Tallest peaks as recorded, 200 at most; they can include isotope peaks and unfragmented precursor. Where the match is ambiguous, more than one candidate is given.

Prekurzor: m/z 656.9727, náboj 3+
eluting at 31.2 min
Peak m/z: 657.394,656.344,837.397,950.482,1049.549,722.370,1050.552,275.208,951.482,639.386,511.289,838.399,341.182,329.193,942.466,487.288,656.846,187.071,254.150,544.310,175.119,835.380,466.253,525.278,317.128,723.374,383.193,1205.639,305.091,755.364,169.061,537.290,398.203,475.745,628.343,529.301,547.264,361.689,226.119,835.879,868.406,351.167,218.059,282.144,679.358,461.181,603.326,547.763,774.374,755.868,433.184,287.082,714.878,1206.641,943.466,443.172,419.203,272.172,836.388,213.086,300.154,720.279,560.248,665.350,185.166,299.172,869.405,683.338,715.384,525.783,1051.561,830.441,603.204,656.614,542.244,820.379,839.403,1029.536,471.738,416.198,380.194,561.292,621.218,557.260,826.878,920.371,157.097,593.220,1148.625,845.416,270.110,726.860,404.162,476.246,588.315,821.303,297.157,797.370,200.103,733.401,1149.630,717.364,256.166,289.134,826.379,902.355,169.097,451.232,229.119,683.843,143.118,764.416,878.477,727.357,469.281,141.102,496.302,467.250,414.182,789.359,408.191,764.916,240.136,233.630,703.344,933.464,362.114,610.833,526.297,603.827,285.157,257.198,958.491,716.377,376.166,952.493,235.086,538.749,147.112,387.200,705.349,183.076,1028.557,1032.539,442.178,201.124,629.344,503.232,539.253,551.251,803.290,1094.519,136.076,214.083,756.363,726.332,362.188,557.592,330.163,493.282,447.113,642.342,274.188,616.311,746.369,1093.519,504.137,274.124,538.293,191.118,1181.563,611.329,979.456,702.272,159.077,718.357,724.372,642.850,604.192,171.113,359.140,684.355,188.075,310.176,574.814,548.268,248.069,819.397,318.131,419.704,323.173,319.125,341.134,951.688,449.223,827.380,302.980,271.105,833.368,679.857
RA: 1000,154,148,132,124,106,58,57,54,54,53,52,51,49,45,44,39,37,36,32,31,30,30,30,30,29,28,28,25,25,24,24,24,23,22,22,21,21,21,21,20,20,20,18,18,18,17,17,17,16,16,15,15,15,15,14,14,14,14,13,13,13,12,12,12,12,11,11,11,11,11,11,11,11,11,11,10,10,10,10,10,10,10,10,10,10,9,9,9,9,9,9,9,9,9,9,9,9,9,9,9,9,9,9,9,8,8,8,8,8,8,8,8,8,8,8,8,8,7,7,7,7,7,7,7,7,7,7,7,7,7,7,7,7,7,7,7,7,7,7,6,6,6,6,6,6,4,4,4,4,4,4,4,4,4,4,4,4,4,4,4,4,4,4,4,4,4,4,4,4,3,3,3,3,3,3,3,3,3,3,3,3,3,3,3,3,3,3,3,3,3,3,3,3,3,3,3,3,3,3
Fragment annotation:
143.118 internal GI-CO
157.097 internal GV
159.077 a2
169.061 b2-H2O
171.113 internal GI
175.119 y1
187.071 b2
188.075 b2 13C
200.103 internal QA
201.124 internal IN[Deamidated]-CO
218.059 internal C[Carbamidomethyl]G
229.119 internal IN[Deamidated]
233.630 y4++
248.069 internal SC[Carbamidomethyl]
256.166 internal GVV
272.172 y2
274.124 internal IC[Carbamidomethyl]
282.144 b3-H2O
287.082 internal C[Carbamidomethyl]GS-H2O
300.154 b3
305.091 internal C[Carbamidomethyl]GS
317.128 internal C[Carbamidomethyl]GV
318.131 internal C[Carbamidomethyl]GV 13C
329.193 y3
361.689 y7++
362.114 internal GSC[Carbamidomethyl]G
362.188 y7++ 13C
404.162 internal SC[Carbamidomethyl]GV
416.198 internal C[Carbamidomethyl]GVV
419.203 y8++
419.704 y8++ 13C
442.178 b4-H2O
449.223 y4-NH3
466.253 y4
475.745 y9++
476.246 y9++ 13C
525.278 y10++
525.783 y10++ 13C
537.290 y5
538.293 y5 13C
557.260 y16+++
557.592 y16+++ 13C
574.814 y11++
603.326 y12++
603.827 y12++ 13C
665.350 y6
683.338 y13++
683.843 y13++ 13C
705.349 y7-NH3
722.370 y7
723.374 y7 13C
724.372 y7 13C2
726.860 y14++
727.357 y14++ 13C
746.369 y15-H2O++
755.364 y15++
755.868 y15++ 13C
756.363 y15++ 13C2
803.290 b8-H2O
820.379 y8-NH3
826.379 y16-H2O++
826.878 y16-NH3++
827.380 y16-NH3++ 13C
835.380 y16++
835.879 y16++ 13C
836.388 y16++ 13C2
837.397 y8
838.399 y8 13C
839.403 y8 13C2
902.355 b9-H2O
920.371 b9
933.464 y9-NH3
950.482 y9
951.482 y9 13C
952.493 y9 13C2
1049.549 y10
1050.552 y10 13C
1051.561 y10 13C2
1148.625 y11
1149.630 y11 13C
1205.639 y12
1206.641 y12 13C
Assignment: EGIC[Carbamidomethyl]GSC[Carbamidomethyl]GVVIN[Deamidated]GQAHGPR (0.99)
Chemical formula: C79H129N27O28S2; Error: +1.1 ppm; Share of listed intensity explained: 40%; Backbone bonds with an ion: 17 of 18; From protein: Succinate dehydrogenase iron-sulfur protein (sdhB, Q0RE26); Protein positions: 60-78

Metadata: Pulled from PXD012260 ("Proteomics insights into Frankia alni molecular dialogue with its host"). Material from Frankia alni ACN14a was analysed. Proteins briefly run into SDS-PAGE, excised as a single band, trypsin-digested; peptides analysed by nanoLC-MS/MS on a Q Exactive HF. enzyme=trypsin.